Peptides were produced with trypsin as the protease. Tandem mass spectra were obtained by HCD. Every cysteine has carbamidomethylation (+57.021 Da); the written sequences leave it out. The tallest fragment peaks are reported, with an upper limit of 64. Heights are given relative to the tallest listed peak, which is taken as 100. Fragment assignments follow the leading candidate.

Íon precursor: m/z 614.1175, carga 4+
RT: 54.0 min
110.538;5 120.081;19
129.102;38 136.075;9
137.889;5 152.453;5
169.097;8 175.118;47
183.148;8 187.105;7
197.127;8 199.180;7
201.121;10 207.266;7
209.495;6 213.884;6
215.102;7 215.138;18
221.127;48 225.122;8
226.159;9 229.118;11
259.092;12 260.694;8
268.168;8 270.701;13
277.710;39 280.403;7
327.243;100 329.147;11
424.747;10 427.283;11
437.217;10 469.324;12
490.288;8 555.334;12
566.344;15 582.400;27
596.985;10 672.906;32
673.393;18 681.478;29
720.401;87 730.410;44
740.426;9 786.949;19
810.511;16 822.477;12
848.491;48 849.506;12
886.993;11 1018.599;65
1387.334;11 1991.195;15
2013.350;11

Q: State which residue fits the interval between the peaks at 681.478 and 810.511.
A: gap=129.033; residue=glutamate (E); residue mass=129.043

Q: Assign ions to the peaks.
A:
- 175.118: y1
- 437.217: y3
- 720.401: y6
- 848.491: y7
- 424.747: y7²⁺
- 1018.599: y9
- 566.344: y10²⁺
- 672.906: y12²⁺
- 730.410: y13²⁺
- 786.949: y14²⁺
- 822.477: y15²⁺
- 886.993: y16²⁺
- 469.324: b4
- 582.400: b5
- 681.478: b6
- 810.511: b7
- 555.334: b10²⁺
- 226.159: b4-H2O²⁺
- 187.105: DV-CO internal
- 201.121: VE-CO internal
- 215.102: DV internal
- 229.118: VE internal
- 120.081: immonium F

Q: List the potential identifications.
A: {"ARKLLVEALDVNIGIKGLIFDR": 0.99}

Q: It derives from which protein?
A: Gamma-butyrobetaine dioxygenase (BBOX1, O75936), residues 50 to 71.

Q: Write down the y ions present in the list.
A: y1, y3, y6, y7, y9, y10, y12, y13, y14, y15 and y16.

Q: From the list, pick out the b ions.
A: b4, b5, b6, b7 and b10.

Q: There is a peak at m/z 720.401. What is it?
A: The annotation at m/z 720.401 is y6, which stands for the last 6 residues (GLIFDR), charge 1+.